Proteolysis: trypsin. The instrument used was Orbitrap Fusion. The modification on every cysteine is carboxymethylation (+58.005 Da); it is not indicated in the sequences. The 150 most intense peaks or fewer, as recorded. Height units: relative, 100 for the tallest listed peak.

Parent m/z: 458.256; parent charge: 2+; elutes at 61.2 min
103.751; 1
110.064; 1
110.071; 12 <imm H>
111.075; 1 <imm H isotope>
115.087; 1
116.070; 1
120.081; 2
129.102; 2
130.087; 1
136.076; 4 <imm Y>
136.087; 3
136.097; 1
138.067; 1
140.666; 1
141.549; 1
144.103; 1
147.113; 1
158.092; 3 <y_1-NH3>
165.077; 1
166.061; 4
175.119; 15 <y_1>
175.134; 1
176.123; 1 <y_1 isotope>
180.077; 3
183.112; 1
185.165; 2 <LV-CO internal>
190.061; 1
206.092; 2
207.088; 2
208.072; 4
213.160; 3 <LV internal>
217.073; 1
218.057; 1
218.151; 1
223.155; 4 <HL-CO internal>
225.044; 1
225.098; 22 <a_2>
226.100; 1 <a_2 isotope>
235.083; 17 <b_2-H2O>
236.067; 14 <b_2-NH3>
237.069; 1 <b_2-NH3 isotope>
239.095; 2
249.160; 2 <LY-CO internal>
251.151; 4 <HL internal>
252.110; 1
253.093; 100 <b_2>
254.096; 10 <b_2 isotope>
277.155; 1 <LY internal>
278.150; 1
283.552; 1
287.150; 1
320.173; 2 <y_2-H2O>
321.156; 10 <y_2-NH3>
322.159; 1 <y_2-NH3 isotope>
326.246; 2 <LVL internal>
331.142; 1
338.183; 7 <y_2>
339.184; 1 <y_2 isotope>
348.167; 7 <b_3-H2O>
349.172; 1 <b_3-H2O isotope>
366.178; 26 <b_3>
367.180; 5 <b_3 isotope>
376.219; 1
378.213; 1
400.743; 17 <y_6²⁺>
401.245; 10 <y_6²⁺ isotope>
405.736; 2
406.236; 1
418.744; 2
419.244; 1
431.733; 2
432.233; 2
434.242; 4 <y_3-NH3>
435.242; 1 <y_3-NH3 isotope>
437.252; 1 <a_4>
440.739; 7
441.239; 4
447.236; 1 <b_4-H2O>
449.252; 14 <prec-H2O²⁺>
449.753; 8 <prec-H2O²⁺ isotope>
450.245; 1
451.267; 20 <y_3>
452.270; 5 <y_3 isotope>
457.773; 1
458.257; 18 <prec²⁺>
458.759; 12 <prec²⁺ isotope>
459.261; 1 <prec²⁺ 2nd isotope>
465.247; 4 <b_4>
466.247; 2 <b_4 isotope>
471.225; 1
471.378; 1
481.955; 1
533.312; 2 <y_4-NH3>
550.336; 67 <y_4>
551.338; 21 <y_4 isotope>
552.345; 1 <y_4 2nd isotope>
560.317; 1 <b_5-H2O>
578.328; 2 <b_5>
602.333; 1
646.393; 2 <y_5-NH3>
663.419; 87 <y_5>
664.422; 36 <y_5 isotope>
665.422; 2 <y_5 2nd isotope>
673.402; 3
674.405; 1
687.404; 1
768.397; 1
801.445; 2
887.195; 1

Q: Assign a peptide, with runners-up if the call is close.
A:
1. N[+0.9840]HLVLYR | 0.99

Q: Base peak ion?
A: The peak at m/z 253.093 is the ion b_2, which here means the first 2 residues (NH), charge 1+.

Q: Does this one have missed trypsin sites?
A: None present.